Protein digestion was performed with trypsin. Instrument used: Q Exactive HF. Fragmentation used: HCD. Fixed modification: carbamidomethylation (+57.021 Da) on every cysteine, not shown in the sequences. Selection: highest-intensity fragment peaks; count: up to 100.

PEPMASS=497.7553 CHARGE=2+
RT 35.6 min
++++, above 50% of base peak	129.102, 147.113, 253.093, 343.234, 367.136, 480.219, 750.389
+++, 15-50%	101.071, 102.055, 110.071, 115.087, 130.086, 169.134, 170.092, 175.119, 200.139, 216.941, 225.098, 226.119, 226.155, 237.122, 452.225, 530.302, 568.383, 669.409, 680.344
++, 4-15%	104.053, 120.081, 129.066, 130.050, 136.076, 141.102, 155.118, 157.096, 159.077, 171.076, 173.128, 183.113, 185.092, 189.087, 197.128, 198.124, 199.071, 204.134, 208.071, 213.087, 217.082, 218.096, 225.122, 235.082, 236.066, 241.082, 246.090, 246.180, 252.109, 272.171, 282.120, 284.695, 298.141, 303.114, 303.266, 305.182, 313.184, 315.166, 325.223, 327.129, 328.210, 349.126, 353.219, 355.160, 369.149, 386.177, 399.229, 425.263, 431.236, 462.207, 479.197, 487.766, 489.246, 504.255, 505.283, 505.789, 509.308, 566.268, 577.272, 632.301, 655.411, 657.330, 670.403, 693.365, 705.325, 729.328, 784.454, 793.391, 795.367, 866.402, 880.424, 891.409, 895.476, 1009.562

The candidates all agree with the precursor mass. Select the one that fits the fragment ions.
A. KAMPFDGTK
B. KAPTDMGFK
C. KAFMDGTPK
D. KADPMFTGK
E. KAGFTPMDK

Candidate D. b and y ions that find a matching peak: 5 for A, 4 for B, 4 for C, 8 for D and 5 for E.

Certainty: very high
Fragment ions: imm(M) 104.053, imm(F) 120.081, y1-H2O 129.102, y1-NH3 130.086, y1 147.113, b2-NH3 183.113, b2 200.139, y2 204.134, b3-NH3 298.141, y3 305.182, b3 315.166, precursor-NH3^2+ 489.246, y5-NH3 566.268, y6 680.344, y7 795.367, y8 866.402
Further peaks fit a co-eluting peptide: DHNIPQESPKPVK (3+), giving y2 246.180, b2 253.093, y3 343.234, b3 367.136, b4 480.219, y5 568.383, b5 577.272, y6 655.411, y7 784.454, y9 1009.562